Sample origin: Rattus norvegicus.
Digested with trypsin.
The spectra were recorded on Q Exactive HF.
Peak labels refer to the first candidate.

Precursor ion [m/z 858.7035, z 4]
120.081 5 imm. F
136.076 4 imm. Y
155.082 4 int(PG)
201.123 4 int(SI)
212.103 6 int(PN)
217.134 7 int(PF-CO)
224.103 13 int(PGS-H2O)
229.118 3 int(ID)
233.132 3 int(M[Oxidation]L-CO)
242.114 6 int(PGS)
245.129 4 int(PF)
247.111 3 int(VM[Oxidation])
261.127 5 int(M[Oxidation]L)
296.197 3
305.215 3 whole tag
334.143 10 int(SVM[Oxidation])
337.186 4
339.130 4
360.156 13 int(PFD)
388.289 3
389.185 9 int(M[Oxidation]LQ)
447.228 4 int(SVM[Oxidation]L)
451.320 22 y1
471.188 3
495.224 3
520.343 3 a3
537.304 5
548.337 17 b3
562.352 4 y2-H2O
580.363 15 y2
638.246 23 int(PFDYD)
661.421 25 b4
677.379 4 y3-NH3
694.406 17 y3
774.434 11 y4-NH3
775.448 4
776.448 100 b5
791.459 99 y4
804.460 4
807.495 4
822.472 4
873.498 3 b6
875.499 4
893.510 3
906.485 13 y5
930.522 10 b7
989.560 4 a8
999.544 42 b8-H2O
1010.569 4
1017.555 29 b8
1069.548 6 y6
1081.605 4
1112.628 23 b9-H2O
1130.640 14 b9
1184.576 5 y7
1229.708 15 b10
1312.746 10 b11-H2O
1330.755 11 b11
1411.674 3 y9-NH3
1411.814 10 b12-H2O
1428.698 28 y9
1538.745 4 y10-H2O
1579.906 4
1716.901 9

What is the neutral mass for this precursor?
That works out to 3430.785 Da: (m/z − 1.00728) × 4.

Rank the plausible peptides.
[TMTpro]-SGVIDPGSIVTVSVM[Oxidation]LQPFDYDPNEK[TMTpro]
Estimated probability: 99%

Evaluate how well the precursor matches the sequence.
Error in ppm: +0.6 (calculated m/z 858.7030).